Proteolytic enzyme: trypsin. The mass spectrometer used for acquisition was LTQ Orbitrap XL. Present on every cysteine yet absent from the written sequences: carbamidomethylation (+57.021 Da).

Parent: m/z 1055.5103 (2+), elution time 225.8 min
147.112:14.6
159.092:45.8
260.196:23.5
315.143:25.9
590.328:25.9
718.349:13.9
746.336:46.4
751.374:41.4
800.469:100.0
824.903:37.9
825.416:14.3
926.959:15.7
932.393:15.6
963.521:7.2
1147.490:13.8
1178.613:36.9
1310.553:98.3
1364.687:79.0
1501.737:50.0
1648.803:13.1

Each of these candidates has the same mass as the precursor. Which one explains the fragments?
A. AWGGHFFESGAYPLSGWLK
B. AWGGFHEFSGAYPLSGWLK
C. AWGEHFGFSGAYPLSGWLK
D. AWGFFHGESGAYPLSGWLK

The answer is AWGFFHGESGAYPLSGWLK, option D.

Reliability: 99%
Matched peaks: 147.112 = y(1)+, 159.092 = immonium W, 260.196 = y(2)+, 315.143 = b(3)+, 590.328 = y(5)+, 746.336 = b(6)+, 751.374 = y(14)++, 800.469 = y(7)+, 824.903 = y(15)++, 926.959 = y(17)++, 932.393 = b(8)+, 963.521 = y(8)+, 1147.490 = b(11)+, 1178.613 = y(11)+, 1310.553 = b(12)+, 1364.687 = y(13)+, 1501.737 = y(14)+, 1648.803 = y(15)+